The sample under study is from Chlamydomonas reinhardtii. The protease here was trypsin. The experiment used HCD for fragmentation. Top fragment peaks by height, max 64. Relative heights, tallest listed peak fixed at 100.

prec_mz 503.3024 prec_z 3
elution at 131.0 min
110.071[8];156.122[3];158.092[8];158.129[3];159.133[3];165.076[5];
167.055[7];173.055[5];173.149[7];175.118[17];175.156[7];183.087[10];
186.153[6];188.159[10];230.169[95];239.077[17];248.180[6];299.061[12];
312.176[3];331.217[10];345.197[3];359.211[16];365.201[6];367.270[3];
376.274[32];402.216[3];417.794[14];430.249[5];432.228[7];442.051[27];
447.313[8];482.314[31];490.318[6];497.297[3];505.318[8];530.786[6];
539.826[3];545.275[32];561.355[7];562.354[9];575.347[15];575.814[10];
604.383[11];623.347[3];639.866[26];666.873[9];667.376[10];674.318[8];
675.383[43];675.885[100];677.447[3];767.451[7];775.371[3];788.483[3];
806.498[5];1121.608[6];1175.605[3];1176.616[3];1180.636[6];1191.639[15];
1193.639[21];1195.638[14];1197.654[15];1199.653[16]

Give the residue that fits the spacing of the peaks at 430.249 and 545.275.
Peak-to-peak difference 115.026; matches aspartate (D), residue mass 115.027.

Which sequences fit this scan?
(tmt)-EADETK(tmt)K(tmt)
Est. probability: 99%
Could also be: nothing close

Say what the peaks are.
230.169 = tag ion; 331.217 = a1; 359.211 = b1; 367.270 = y2^2; 376.274 = y1; 417.794 = y3^2; 430.249 = b2; 482.314 = y4^2; 497.297 = prec-H2O^3; 539.826 = y5^2; 545.275 = b3; 575.347 = y6^2; 674.318 = b4; 775.371 = b5

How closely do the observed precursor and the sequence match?
Theory gives m/z 503.3027; the error is then -0.6 ppm.

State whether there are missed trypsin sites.
The number of missed sites is 1: after K6.

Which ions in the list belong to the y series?
y1, y2, y3, y4, y5 and y6.